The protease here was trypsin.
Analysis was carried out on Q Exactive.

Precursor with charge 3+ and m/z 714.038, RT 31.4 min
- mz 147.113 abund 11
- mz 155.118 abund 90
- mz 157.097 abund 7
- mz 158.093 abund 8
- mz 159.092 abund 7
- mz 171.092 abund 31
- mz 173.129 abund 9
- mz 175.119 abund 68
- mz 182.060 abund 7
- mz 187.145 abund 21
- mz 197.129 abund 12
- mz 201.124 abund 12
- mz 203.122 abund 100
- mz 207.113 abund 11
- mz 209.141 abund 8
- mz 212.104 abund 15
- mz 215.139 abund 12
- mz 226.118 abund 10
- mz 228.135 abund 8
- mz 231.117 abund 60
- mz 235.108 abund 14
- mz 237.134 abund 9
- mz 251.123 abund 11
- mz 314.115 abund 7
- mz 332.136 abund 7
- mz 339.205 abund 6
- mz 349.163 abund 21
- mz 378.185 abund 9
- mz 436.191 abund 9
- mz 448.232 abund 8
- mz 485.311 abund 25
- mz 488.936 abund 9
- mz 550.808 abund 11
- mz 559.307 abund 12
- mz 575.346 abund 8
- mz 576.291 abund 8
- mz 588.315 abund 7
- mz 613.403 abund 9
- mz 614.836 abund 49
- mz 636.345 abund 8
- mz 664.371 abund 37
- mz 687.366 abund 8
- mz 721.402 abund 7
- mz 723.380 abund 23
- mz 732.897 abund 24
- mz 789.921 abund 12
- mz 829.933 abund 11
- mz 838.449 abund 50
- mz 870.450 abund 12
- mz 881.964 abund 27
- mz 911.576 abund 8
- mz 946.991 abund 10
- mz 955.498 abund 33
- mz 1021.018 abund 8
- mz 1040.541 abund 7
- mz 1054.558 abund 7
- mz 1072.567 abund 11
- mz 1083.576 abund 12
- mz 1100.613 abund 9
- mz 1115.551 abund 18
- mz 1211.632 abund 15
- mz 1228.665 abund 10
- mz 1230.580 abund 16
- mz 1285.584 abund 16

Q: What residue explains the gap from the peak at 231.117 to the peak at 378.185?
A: The separation is 147.068, consistent with phenylalanine (F) at residue mass 147.068.

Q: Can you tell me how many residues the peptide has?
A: Residues: 18.

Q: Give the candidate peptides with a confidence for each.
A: VMFSPNHVGAPWLEMIRR
Probability: 0.99
Could also be: -

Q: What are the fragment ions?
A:
  203.12 a2
  175.12 y1
  231.12 b2
  838.45 y14^2+
  614.84 y10^2+
  664.37 y11^2+
  955.50 y16^2+
  881.96 y15^2+
  732.90 y12^2+
  349.16 internal-PNH
  1211.63 y10-NH3
  212.10 internal-PN
  235.11 internal-FS
  1083.58 y8-NH3
  789.92 y13^2+
  550.81 y8^2+
  207.11 internal-FS-CO
  829.93 y14-NH3^2+
  946.99 y16-NH3^2+
  226.12 internal-GAP
  1228.67 y10
  1100.61 y8
  237.13 internal-HV
  378.19 b3
  448.23 internal-PNHV
  1021.02 y17^2+
  209.14 internal-HV-CO
  228.14 internal-VGA
  576.29 internal-PNHVGA
  158.09 y1-NH3
  575.35 y4
  687.37 y5-NH3
  159.09 immonium W
  588.32 y15^3+
  157.10 internal-VG